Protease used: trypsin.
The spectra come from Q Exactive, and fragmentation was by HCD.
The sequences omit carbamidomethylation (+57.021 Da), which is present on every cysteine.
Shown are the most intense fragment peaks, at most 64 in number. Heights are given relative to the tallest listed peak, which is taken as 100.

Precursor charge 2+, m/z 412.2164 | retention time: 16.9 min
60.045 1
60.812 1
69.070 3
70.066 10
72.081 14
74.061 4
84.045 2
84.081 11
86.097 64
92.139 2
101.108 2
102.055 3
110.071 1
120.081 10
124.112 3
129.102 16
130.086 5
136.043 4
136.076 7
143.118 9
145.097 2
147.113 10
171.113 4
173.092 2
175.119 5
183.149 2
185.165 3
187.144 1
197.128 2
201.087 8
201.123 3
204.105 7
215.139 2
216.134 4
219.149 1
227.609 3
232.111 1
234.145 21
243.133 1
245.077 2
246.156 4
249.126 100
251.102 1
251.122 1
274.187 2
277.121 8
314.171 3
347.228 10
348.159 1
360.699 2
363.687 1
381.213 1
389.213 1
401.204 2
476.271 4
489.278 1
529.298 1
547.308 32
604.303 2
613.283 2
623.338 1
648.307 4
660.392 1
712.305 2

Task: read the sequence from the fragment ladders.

Converting the precursor at m/z 412.2164 (2+) to neutral mass gives 822.418 Da.

y ladder, starting at 19.018 for water plus a proton, read from the C-terminus:
y1 147.113: +128.095 = K
y2 234.145: +87.032 = S
y3 347.228: +113.083 = L/I
y4 476.271: +129.043 = E
y5 547.308: +71.037 = A
y6 660.392: +113.084 = L/I
Beyond the last y ion, up to the whole peptide (MH+): 163.03 = M(+31.99)

b series from the N-terminal end, starting value H+ (1.007):
b2 277.121: +276.114 = a gap (could be E + F, in either order)
b3 348.159: +71.038 = A

Assigned peptide M(diox)IAELSK, theoretical mass 822.416 Da. The ladders do not distinguish L from I.

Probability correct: 0.90
Fragment matches: 60.045 = immonium S, 84.045 = immonium E-H2O, 84.081 = immonium K-NH3, 86.097 = immonium L/I, 101.108 = immonium K, 102.055 = immonium E, 129.102 = y_1-H2O, 130.086 = y_1-NH3, 136.043 = a_1, 147.113 = y_1, 173.092 = internal AE-CO, 201.087 = internal AE, 201.123 = internal LS, 215.139 = internal EL-CO, 216.134 = y_2-H2O, 234.145 = y_2, 243.133 = internal EL, 249.126 = a_2, 277.121 = b_2, 314.171 = internal IAE, 347.228 = y_3, 348.159 = b_3, 401.204 = internal AELS, 476.271 = y_4, 529.298 = y_5-H2O, 547.308 = y_5, 660.392 = y_6